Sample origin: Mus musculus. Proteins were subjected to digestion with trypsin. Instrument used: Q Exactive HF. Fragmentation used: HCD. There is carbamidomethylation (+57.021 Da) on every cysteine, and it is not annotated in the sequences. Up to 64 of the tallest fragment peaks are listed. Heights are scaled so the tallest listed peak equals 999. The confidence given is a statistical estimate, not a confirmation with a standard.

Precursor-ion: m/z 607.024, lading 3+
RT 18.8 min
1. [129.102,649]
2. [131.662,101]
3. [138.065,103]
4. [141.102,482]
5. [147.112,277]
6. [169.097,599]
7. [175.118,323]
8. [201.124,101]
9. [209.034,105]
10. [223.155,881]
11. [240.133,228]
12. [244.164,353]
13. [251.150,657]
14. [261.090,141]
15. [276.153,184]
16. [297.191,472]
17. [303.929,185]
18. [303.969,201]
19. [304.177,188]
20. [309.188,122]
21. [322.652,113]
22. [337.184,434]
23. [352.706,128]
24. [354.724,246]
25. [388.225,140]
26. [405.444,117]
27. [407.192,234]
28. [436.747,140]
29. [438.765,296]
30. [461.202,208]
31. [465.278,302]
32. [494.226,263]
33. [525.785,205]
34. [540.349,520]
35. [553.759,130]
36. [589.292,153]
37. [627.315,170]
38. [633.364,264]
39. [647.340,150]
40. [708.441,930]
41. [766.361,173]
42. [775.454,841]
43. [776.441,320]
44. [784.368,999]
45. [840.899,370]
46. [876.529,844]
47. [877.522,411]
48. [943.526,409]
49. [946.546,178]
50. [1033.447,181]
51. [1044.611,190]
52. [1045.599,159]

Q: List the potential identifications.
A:
- KPAAAPAPAPAPAPAPAKPK	99%

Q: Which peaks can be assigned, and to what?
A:
147.112 y1
244.164 y2
540.349 y5
708.441 y7
354.724 y7^2
876.529 y9
438.765 y9^2
1044.611 y11
297.191 b3
304.177 b7^2
352.706 b8^2
775.454 b9
388.225 b9^2
436.747 b10^2
943.526 b11
129.102 y1-H2O
240.133 int. PAA
337.184 int. APAP
465.278 int. PAPAK

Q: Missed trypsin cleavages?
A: No missed sites.